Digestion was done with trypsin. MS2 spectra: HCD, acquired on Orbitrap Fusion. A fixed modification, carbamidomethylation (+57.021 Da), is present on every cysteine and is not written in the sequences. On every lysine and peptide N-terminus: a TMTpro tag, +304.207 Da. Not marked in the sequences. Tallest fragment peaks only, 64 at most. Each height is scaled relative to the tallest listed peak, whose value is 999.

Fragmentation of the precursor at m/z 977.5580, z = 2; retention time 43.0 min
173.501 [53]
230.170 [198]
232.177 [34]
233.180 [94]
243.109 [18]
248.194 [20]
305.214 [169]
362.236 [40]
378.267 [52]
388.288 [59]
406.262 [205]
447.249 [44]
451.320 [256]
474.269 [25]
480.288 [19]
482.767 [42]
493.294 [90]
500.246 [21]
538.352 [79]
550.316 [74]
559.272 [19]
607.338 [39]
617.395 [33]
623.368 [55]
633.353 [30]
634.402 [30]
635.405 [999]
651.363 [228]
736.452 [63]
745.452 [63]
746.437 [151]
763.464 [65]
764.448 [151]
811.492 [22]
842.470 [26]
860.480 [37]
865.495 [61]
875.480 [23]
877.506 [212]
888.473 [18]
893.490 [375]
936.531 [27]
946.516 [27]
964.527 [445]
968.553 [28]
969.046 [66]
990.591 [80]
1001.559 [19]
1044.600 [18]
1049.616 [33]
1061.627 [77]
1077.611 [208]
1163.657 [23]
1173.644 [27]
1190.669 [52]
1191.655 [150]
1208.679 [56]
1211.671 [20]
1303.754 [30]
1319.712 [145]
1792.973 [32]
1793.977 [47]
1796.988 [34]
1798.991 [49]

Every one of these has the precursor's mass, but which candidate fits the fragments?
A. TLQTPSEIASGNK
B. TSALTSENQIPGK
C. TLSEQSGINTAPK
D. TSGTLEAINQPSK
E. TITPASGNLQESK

The answer is D, TSGTLEAINQPSK.

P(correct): 99%
Ions assigned:
m/z 451.320: y1
m/z 538.352: y2
m/z 635.405: y3
m/z 763.464: y4
m/z 877.506: y5
m/z 990.591: y6
m/z 1061.627: y7
m/z 1190.669: y8
m/z 1303.754: y9
m/z 406.262: b1
m/z 493.294: b2
m/z 550.316: b3
m/z 651.363: b4
m/z 764.448: b5
m/z 893.490: b6
m/z 964.527: b7
m/z 1077.611: b8
m/z 1191.655: b9
m/z 1319.712: b10
m/z 617.395: y3-H2O
m/z 745.452: y4-H2O
m/z 860.480: y5-NH3
m/z 1044.600: y7-NH3
m/z 633.353: b4-H2O
m/z 746.437: b5-H2O
m/z 875.480: b6-H2O
m/z 946.516: b7-H2O
m/z 1173.644: b9-H2O
m/z 378.267: a1
m/z 623.368: a4
m/z 736.452: a5
m/z 865.495: a6
m/z 936.531: a7
m/z 1049.616: a8
m/z 1163.657: a9
m/z 968.553: precursor-H2O 2+
m/z 969.046: precursor-NH3 2+
m/z 243.109: internal NQ
m/z 305.214: cleaved tag